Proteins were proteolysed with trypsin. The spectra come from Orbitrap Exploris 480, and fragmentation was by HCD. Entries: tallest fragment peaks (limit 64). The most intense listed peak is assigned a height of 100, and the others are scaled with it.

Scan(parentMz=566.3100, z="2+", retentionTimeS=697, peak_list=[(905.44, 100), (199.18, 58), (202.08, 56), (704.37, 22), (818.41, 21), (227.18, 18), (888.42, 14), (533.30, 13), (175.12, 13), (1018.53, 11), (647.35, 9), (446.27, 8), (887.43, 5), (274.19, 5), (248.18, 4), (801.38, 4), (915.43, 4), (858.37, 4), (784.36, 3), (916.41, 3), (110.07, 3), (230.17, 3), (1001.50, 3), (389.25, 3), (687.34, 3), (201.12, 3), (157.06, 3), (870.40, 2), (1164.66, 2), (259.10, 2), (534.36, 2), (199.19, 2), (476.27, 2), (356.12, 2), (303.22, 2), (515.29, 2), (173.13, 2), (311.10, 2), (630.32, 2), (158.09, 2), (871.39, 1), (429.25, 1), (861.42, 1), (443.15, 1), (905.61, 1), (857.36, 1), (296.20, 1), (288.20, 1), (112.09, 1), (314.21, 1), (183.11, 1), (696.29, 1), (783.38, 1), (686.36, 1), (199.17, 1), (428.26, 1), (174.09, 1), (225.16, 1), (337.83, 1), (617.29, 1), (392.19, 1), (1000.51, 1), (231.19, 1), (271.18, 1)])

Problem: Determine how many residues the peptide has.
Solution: 11 residues long.

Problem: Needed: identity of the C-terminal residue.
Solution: Arginine [R].

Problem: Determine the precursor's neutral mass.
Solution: Applying (m/z − 1.00728) × 2 yields 1130.605 Da.

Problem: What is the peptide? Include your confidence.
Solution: LLSNGNSGTIR
P(correct): 99%

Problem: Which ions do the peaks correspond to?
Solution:
112.09	Imm-R-NH3
158.09	y1-NH3
173.13	int LS-CO
175.12	y1
183.11	int LS-H2O
199.18	a2
201.12	int LS
227.18	b2
259.10	int SNG
271.18	y2-NH3
288.20	y2
296.20	b3-H2O
314.21	b3
389.25	y3
428.26	y4-H2O
429.25	y4-NH3
446.27	y4
515.29	y5-H2O
533.30	y5
630.32	y6-NH3
647.35	y6
687.34	y7-NH3
704.37	y7
801.38	y8-NH3
818.41	y8
887.43	y9-H2O
888.42	y9-NH3
905.44	y9
1000.51	y10-H2O
1001.50	y10-NH3
1018.53	y10

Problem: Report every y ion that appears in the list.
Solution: y1, y2, y3, y4, y5, y6, y7, y8, y9 and y10.

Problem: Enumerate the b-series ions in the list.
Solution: b2 and b3.